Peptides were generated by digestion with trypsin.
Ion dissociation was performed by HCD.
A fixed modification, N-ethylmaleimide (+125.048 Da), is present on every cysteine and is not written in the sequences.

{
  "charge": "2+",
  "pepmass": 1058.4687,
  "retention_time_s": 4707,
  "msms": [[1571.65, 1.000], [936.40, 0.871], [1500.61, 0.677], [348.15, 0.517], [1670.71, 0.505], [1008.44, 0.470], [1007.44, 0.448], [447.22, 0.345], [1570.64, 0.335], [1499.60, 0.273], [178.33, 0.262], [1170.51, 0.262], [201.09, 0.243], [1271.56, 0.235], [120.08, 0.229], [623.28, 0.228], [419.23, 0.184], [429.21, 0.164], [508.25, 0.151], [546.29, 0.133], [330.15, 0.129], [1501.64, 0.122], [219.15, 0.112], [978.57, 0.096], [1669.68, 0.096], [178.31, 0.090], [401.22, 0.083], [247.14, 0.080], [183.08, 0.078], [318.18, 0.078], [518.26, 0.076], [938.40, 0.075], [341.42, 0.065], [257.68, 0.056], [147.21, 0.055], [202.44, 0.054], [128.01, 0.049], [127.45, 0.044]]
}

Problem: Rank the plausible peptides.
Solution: EAFVVACTYAPTDDEFGR 99%

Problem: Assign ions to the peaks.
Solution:
* 120.08 = imm(F)
* 183.08 = b2-18
* 201.09 = b2
* 219.15 = int(FV-28)
* 247.14 = int(FV)
* 318.18 = int(AFV)
* 330.15 = b3-18
* 348.15 = b3
* 419.23 = a4
* 429.21 = b4-18
* 447.22 = b4
* 508.25 = y4
* 546.29 = b5
* 623.28 = y5
* 936.40 = y8
* 1007.44 = y9
* 1008.44 = y9 M+1
* 1170.51 = y10
* 1271.56 = y11
* 1499.60 = y12
* 1570.64 = y13

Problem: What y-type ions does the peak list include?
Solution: y4, y5, y8, y9, y10, y11, y12 and y13.

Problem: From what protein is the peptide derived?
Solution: Protein transport protein SEC31 (AAT19DRAFT_12671, A0A2T0AGX2, Rhodotorula toruloides), residues 788 to 805 (shared; other genes: 1).

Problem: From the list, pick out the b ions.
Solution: b2, b3, b4 and b5.